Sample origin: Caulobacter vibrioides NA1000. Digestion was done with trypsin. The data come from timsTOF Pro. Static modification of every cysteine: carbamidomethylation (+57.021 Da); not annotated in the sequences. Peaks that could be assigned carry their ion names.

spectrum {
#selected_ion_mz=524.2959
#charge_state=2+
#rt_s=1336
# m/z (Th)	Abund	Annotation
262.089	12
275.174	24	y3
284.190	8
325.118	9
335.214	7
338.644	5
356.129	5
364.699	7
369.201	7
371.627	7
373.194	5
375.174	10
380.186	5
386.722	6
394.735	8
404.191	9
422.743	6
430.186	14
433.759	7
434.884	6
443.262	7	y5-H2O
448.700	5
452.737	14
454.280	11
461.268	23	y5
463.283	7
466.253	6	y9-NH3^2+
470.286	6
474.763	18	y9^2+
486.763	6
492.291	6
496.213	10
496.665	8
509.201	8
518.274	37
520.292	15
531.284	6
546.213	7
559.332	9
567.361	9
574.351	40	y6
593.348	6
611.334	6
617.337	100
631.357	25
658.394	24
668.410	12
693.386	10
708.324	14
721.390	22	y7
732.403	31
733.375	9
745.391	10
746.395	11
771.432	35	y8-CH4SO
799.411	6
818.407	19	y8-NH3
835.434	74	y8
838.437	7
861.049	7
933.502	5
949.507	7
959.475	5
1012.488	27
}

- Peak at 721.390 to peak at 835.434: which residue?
  A residue mass of 114.043, that of asparagine (N), matches the observed gap of 114.044.

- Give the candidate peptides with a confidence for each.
  VLNM(ox)ISVAGK
Estimated confidence: very strong

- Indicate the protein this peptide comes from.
  Outer membrane pilus secretion channel CpaC (cpaC, A0A0H3CC36), residues 212 to 221.

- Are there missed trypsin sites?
  Count: 0.